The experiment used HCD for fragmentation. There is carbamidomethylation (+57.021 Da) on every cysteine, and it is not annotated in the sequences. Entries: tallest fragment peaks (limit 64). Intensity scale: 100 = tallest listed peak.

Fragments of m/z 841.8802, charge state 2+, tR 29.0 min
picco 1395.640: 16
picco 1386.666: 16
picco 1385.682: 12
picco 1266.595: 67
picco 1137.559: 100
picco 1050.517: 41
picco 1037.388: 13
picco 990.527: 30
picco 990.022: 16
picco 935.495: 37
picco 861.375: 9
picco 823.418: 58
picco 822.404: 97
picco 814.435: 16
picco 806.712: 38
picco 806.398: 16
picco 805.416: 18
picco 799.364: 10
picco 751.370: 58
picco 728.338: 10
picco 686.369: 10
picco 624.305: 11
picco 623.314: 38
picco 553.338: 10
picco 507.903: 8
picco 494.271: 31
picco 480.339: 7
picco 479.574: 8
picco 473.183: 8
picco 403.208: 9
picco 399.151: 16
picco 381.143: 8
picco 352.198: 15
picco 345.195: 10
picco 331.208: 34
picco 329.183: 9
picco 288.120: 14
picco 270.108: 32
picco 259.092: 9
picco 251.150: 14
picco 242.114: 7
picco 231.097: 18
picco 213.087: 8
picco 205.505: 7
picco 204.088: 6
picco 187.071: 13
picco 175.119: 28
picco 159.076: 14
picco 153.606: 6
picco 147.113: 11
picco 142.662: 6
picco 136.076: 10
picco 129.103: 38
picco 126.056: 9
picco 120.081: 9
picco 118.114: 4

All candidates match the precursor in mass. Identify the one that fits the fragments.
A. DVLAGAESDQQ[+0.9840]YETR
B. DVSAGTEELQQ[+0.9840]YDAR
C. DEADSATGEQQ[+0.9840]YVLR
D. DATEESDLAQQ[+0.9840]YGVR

Candidate D: DATEESDLAQQ[+0.9840]YGVR. Matched b and y ions by option: 1 for A, 1 for B, 1 for C and 13 for D.

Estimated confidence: 95%
Ion assignments: 175.12: y1; 331.21: y3; 494.27: y4; 623.31: y5; 751.37: y6; 822.40: y7; 935.50: y8; 1050.52: y9; 1137.56: y10; 1266.60: y11; 1395.64: y12; 187.07: b2; 288.12: b3; 270.11: b3-H2O; 399.15: b4-H2O; 159.08: a2; 213.09: internal TE-H2O; 231.10: internal TE; 259.09: internal EE; 136.08: imm. Y